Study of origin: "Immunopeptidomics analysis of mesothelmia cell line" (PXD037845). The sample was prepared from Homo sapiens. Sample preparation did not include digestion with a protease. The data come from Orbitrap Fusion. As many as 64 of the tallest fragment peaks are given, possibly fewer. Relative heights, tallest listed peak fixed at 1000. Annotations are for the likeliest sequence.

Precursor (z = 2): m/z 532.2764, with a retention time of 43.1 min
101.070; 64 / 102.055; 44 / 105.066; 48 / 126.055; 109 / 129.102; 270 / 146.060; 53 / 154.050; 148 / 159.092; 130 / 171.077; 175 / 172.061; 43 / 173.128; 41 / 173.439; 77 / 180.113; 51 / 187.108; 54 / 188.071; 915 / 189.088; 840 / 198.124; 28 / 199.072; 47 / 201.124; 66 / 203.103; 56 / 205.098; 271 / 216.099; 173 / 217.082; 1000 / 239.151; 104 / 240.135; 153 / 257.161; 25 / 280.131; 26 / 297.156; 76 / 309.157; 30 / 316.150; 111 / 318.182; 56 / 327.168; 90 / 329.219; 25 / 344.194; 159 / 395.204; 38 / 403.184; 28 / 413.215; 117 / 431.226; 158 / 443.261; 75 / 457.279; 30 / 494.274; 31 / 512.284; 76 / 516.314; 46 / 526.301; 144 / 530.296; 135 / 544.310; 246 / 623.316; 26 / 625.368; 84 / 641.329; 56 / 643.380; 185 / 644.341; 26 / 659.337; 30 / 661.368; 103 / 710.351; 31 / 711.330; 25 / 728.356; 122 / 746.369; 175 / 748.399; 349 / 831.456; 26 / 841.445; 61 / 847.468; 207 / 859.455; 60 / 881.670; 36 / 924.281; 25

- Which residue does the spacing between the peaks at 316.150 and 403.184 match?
  A residue mass of 87.032, that of serine (S), matches the observed gap of 87.034.

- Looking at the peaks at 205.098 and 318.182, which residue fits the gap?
  The gap comes to 113.084. The residue that fits is leucine or isoleucine (L/I), residue mass 113.084.

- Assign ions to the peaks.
  y1+ +W (205.098), y2+ +L (318.182), y5+ +QKS (661.368), y6+ +S (748.399), y7+ +V (847.468), b2+ +SE (217.082), b3+ +V (316.150), b4+ +S (403.184), b6+ +QK (659.337), b7+ +S (746.369), b8+ +L (859.455), y5-NH3+ (644.341), b2-H2O+ (199.072), b6-H2O+ (641.329), b7-H2O+ (728.356), b8-H2O+ (841.445), a2+ (189.088), a8+ (831.456), internal SL-CO (173.128), internal VS (187.108), internal SL (201.124), internal SQ (216.099), internal QK (257.161), internal KSL (329.219), internal SQK (344.194), internal SQKS (431.226), internal VSQK (443.261), internal QKSL (457.279), immonium Q (101.070), immonium E (102.055), immonium W (159.092)

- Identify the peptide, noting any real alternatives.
  SEVSQKSLW [0.99]